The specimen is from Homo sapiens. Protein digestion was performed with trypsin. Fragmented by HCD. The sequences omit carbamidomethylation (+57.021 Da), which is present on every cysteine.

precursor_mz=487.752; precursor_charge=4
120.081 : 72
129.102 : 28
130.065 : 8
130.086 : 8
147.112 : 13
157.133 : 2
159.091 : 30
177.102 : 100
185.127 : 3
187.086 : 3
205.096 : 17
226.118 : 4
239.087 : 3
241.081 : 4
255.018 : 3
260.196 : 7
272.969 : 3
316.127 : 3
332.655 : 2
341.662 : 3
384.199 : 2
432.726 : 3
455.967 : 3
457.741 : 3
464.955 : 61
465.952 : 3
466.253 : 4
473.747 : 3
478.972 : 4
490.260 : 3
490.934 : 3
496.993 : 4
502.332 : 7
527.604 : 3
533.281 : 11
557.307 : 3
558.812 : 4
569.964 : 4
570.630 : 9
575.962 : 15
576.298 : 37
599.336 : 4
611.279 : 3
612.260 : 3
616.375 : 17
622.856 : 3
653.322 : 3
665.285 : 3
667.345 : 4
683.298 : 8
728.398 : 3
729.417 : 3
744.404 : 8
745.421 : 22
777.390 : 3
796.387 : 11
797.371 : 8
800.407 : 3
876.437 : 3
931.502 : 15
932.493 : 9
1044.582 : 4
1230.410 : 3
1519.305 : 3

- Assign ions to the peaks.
  177.102 → a2
120.081 → immonium F
159.091 → immonium W
129.102 → y1-H2O
745.421 → y6
205.096 → b2
616.375 → y5
931.502 → y7
147.112 → y1
130.086 → y1-NH3
260.196 → y2
502.332 → y4
466.253 → y7++
1044.582 → y8
316.127 → b3-NH3
187.086 → b2-H2O
185.127 → int. AL
728.398 → y6-NH3
457.741 → y7-NH3++
157.133 → int. AL-CO

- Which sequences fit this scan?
  GFQEENKALWENNKLK
Confidence: 99%